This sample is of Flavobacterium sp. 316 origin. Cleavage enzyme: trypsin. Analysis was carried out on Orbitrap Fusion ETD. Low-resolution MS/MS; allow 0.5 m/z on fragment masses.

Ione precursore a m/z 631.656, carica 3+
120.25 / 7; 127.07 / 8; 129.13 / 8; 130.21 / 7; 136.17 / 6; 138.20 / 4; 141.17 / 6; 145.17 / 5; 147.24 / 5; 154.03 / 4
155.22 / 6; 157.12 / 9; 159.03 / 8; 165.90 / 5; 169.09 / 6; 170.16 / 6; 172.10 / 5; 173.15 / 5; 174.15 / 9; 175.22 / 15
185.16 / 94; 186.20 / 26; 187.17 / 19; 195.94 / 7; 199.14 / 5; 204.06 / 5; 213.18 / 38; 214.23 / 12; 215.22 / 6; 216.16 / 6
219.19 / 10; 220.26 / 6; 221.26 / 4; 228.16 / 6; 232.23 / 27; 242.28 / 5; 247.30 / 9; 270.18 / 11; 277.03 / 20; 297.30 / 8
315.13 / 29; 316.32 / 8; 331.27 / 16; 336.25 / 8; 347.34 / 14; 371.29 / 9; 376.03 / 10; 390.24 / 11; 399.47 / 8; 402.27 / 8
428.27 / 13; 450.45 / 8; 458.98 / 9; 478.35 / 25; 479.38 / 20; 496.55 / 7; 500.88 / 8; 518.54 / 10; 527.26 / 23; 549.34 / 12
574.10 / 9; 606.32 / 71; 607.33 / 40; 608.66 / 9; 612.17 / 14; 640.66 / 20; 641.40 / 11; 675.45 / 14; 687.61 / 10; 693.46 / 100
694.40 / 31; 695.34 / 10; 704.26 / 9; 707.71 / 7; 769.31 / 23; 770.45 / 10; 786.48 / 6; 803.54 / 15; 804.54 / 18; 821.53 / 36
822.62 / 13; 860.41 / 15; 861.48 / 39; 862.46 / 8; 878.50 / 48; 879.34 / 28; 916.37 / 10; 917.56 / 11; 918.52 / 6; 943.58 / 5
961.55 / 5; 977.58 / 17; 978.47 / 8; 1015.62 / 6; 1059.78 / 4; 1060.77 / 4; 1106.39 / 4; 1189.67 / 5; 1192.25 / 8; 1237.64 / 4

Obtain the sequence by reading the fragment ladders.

For the precursor at m/z 631.656 in charge state 3+, the neutral mass is 1891.946 Da.

We read the y series from the C-terminus, starting from water plus a proton (19.018):
y1 175.22: +156.20 = R
y2 232.23: +57.01 = G
y3 331.27: +99.04 = V
y4 478.35: +147.08 = F
y5 549.34: +70.99 = A
y6 606.32: +56.98 = G
y7 693.46: +87.14 = S
y8 821.53: +128.07 = K/Q
y9 878.50: +56.97 = G
y10 977.58: +99.08 = V
Remaining mass between the last y ion and MH+: 915.37 = a gap (residues unknown)

The b series is read from the N-terminus and starts from a proton (1.007):
b2 213.18: +212.17 = possibly D + P, or L/I + V
b3 270.18: +57.00 = G
b5 527.26: +257.08 = possibly A + W, or C(+57.02) + P, or E + K/Q, or R + T
b? 916.37: +389.11 = a gap (residues unknown)
b? 1015.62: +99.25 = V

These steps get as far as (212.17 Da)G(257.08 Da)(389.11 Da)VG(K/Q)SGAFVGR, leaving the gaps open.

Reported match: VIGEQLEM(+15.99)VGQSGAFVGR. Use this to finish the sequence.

212.17 Da is VI, whose residues add up to 212.152.
257.08 Da is EQ, whose residues add up to 257.101.
389.11 Da is LEM(+15.99), whose residues add up to 389.162.
Total: 1891.946 Da calculated, 1891.946 Da from the precursor.

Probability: 99%
Assignments: 120.25 [Imm-F]; 157.12 [y(1)-H2O]; 175.22 [y(1)]; 185.16 [a(2)]; 213.18 [b(2)]; 232.23 [y(2)]; 242.28 [a(3)]; 270.18 [b(3)]; 331.27 [y(3)]; 347.34 [y(7)++]; 371.29 [a(4)]; 478.35 [y(4)]; 527.26 [b(5)]; 549.34 [y(5)]; 606.32 [y(6)]; 693.46 [y(7)]; 694.40 [y(7) M+1]; 803.54 [y(15)-H2O++ or y(8)-H2O]; 821.53 [y(8)]; 822.62 [y(8) M+1]; 861.48 [y(9)-NH3]; 862.46 [y(9)-NH3 M+1]; 878.50 [y(9)]; 879.34 [y(9) M+1]; 916.37 [b(8)]; 977.58 [y(10)]; 978.47 [y(10) M+1]; 1015.62 [b(9)]